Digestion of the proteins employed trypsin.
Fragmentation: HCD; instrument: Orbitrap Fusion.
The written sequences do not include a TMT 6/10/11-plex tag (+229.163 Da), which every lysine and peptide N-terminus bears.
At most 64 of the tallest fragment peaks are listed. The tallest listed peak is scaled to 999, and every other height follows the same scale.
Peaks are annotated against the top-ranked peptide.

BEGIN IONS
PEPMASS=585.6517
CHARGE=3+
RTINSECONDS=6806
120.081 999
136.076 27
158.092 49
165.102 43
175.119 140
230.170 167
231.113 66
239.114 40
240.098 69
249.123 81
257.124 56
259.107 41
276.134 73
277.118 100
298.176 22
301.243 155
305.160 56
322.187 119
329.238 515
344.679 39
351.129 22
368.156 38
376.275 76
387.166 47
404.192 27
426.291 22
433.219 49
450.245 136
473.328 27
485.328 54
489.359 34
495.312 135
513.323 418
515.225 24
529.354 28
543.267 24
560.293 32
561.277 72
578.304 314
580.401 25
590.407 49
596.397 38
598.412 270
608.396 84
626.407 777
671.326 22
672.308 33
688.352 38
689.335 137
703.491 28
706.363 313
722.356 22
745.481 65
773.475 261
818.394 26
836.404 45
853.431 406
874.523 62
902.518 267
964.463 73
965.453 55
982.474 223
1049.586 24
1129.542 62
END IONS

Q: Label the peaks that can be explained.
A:
m/z 120.081: Imm-F
m/z 626.407: b4
m/z 329.238: b1
m/z 513.323: b3
m/z 853.431: y6
m/z 578.304: y4
m/z 706.363: y5
m/z 598.412: a4
m/z 902.518: b6
m/z 773.475: b5
m/z 982.474: y7
m/z 230.170: intact tag
m/z 301.243: a1
m/z 175.119: y1
m/z 689.335: y5-NH3
m/z 450.245: y3
m/z 495.312: b3-H2O
m/z 322.187: y2
m/z 277.118: int(FE)
m/z 608.396: b4-H2O
m/z 249.123: int(FE-CO)
m/z 276.134: int(FQ)
m/z 964.463: y7-H2O
m/z 561.277: y4-NH3
m/z 745.481: a5
m/z 874.523: a6
m/z 1129.542: y8
m/z 305.160: y2-NH3
m/z 257.124: int(QQ)
m/z 965.453: y7-NH3
m/z 485.328: a3
m/z 433.219: y3-NH3
m/z 158.092: y1-NH3
m/z 836.404: y6-NH3
m/z 259.107: int(FE-H2O)
m/z 560.293: y4-H2O
m/z 404.192: int(FQQ)
m/z 1049.586: b7
m/z 426.291: b2
m/z 298.176: int(PSL)

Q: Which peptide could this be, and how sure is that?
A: VPSLFEFQQQFR
Conf.: very strong

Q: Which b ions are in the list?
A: b1, b2, b3, b4, b5, b6 and b7.

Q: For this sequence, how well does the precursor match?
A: Since the calculated m/z is 585.6524, the error works out to -1.2 ppm.

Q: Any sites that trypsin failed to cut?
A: The peptide contains none.

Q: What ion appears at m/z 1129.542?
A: m/z 1129.542 is assigned as y8, that is, the last 8 residues (FEFQQQFR), charge 1+.